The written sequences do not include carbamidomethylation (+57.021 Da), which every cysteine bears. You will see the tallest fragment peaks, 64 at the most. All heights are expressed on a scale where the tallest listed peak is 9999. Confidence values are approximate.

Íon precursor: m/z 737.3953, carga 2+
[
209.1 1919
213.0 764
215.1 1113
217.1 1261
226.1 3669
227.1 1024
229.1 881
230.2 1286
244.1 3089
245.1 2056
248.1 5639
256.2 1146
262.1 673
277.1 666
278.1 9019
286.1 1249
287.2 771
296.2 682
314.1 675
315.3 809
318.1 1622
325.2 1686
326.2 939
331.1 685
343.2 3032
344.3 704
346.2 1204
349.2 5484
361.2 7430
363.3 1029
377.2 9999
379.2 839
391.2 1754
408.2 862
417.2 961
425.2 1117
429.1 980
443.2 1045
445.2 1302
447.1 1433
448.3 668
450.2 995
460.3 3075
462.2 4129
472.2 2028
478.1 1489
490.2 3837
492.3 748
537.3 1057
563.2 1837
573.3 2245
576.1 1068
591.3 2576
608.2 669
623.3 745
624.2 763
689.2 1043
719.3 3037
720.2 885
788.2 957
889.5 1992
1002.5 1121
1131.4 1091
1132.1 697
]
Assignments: {"y(3) +GNK": 318.1, "y(4) +E": 447.1, "y(5) +E": 576.1, "y(7) +VI": 788.2, "y(8) +T": 889.5, "y(8)++": 445.2, "y(9) +I": 1002.5, "y(10) +E": 1131.4, "b(2) +DK": 244.1, "b(3) +V": 343.2, "b(4) +E": 472.2, "b(2)-H2O": 226.1, "b(3)-H2O": 325.2, "a(3)": 315.3}
Ranking: {"DKVEITVIEEGNK": "confident"}
Mods: none; Formula: C63H108N16O24; Calculated monoisotopic mass: 1472.7722 Da; Matched intensity: 21%; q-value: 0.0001; Neutral mass: 1472.776 Da

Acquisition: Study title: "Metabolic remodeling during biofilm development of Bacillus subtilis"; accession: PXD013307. The sample is from Bacillus subtilis subsp. subtilis NCIB 3610 = ATCC 6051 = DSM 10. Recorded for this sample: strain: NCIB 3610; material: pellicle biofilm cells; time: 32 h. Cleaved with trypsin. These are HCD spectra. Fragment tolerance: 0.5 m/z.